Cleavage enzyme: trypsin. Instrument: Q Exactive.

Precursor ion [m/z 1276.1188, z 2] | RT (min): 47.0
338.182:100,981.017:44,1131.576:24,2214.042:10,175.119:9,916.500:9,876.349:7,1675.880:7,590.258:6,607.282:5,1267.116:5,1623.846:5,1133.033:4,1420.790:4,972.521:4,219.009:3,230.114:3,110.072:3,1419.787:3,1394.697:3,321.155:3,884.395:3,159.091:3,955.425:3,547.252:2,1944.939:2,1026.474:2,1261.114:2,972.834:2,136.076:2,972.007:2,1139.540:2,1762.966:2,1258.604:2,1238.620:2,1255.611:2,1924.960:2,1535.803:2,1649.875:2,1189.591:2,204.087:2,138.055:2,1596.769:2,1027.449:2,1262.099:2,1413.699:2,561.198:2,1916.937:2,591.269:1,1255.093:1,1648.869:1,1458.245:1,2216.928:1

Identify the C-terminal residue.
Arginine, i.e. R.

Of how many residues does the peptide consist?
It contains 24 residues.

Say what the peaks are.
* 175.119 = y1 +R
* 338.182 = y2 +Y
* 607.282 = y5 +PGD
* 884.395 = y8 +GGY
* 955.425 = y9 +A
* 1026.474 = y10 +A
* 1139.540 = y11 +L
* 1238.620 = y12 +V
* 1394.697 = y14 +GV
* 1675.880 = y17 +PAL
* 916.500 = y18²⁺ +R
* 981.017 = y19²⁺ +E
* 1131.576 = y21²⁺ +WD
* 876.349 = b7
* 1944.939 = b19
* 2214.042 = b22 +PGD
* 321.155 = y2-NH3
* 590.258 = y5-NH3
* 972.007 = y19-H2O²⁺
* 1267.116 = prec-H2O²⁺
* 136.076 = imm(Y)
* 159.091 = imm(W)

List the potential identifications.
{"SSDWDERPALGVVLAAGGYPGDYR": "99%"}

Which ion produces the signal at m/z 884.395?
The peak at m/z 884.395 is y8: the last 8 residues (GGYPGDYR), charge 1+.

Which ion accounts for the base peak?
The m/z 338.182 peak is y2, meaning the last 2 residues (YR), charge 1+.